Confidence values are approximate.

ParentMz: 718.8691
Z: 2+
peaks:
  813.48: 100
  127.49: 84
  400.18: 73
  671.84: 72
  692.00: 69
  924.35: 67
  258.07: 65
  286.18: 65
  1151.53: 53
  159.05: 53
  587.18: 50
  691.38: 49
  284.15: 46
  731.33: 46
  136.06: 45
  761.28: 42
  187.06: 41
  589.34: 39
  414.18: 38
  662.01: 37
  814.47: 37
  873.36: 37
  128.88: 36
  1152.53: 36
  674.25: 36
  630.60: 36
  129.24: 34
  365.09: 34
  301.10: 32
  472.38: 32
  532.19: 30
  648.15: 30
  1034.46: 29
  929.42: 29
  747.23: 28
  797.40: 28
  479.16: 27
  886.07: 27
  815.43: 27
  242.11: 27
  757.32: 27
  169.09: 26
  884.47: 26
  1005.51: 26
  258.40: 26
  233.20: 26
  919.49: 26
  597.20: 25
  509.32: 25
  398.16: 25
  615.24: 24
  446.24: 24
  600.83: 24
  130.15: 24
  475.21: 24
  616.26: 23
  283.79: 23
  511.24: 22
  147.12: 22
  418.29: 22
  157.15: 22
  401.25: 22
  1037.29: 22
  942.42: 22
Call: VWNLYSYNLHK
Reliability: 0.99
Runners-up: none
Molecular formula: C69H97N17O17; Mass error: -0.8 ppm; Matched intensity: 29%; From protein: Alpha-glucosidase (Tery_4624, Q10VX8); Species: Trichodesmium erythraeum; Neutral mass: 1435.724 Da; Residues the ladder does not order: V1-W2, N8-L9
Ion assignments: 147.12 (y1); 284.15 (y2); 511.24 (y4); 674.25 (y5); 761.28 (y6); 924.35 (y7); 1037.29 (y8); 1151.53 (y9); 286.18 (b2); 400.18 (b3); 258.07 (a2); 136.06 (immonium Y); 159.05 (immonium W); 401.25 (b3 isotope); 1152.53 (y9 isotope)

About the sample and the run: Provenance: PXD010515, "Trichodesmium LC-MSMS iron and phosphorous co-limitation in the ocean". Taxonomy: Trichodesmium erythraeum IMS101. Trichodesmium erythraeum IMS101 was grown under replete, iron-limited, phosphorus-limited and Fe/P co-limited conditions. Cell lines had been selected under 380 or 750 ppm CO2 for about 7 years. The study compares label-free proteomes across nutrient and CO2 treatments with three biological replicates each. Sample details: strain: IMS101. Proteins were subjected to digestion with trypsin. Measured on Orbitrap Fusion. Expect fragment mass errors of up to 0.5 m/z.